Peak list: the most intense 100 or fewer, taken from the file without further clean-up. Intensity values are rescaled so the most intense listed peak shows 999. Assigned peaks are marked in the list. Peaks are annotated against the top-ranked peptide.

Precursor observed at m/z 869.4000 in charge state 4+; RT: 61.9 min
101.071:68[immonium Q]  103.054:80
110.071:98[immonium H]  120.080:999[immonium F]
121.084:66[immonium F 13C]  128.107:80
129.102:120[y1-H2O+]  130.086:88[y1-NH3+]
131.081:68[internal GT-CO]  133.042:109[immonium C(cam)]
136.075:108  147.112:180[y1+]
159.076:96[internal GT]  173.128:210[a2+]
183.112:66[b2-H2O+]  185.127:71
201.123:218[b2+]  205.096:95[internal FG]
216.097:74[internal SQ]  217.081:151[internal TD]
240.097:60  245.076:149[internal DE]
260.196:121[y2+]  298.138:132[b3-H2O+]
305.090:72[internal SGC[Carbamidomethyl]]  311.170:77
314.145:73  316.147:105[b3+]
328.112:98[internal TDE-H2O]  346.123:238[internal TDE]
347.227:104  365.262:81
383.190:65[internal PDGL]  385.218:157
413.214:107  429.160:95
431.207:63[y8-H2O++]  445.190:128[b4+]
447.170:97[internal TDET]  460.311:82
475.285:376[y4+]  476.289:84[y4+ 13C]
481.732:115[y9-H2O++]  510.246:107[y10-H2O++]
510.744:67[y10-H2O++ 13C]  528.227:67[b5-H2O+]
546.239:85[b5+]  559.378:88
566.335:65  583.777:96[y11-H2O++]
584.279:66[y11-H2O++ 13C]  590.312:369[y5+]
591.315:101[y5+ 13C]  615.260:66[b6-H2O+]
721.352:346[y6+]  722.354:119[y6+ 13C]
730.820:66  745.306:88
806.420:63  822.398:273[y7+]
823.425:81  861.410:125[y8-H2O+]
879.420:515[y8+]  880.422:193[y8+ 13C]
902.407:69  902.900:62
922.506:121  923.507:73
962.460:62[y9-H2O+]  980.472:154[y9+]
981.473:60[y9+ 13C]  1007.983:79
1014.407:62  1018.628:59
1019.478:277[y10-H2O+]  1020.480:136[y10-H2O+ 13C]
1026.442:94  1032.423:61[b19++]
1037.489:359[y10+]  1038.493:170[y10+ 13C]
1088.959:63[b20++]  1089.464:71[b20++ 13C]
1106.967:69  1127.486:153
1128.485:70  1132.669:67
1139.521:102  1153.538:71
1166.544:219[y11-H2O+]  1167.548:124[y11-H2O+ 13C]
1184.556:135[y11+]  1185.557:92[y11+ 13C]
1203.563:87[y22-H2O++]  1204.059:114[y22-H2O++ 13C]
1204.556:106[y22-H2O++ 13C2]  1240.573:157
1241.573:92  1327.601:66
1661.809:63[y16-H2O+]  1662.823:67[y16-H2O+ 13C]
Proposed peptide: VTDETSGC[Carbamidomethyl]SLTC[Carbamidomethyl]AQFHPDGLIFGTGTMDSQIK isolated at M+1
Estimated probability: 0.90
Chemical formula: C146H229N39O53S3
Monoisotopic mass: 3472.5585 Da
Taxon: Homo sapiens
Measured neutral mass: 3473.571 Da (M+1 peak)
Order not shown by the fragments: V1-T2, S6-G19, S29-Q30

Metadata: The sample comes from Homo sapiens. Experimental condition: strain: HEK293; material: cells; extract: total proteome; method: SILAC labelling; fraction: 06. Enzyme: trypsin. Fragmented using HCD.